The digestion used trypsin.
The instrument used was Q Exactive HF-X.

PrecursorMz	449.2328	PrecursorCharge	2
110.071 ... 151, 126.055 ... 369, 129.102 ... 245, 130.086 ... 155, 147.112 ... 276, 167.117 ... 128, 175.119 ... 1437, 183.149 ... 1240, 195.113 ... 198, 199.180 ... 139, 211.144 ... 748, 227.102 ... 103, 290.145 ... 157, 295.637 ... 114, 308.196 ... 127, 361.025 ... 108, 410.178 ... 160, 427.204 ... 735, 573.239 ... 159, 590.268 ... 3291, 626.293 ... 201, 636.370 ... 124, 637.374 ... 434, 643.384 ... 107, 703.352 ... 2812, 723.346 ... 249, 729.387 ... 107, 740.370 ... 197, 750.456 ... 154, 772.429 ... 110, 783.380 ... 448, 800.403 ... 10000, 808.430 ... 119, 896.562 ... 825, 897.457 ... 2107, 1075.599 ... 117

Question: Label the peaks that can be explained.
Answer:
175.119: y1
290.145: y2
427.204: y3
590.268: y4
295.637: y4^2
703.352: y5
800.403: y6
195.113: b2
308.196: b3
723.346: b6
410.178: y3-NH3
573.239: y4-NH3
783.380: y6-NH3
167.117: a2
897.457: precursor
183.149: internal PL-CO
211.144: internal PL
626.293: internal PLYHD
110.071: imm. H

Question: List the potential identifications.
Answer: PPLYHDR, 0.99

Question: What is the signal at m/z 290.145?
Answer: m/z 290.145 corresponds to y2, i.e. the last 2 residues (DR), charge 1+.

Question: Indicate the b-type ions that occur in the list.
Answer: b2, b3 and b6.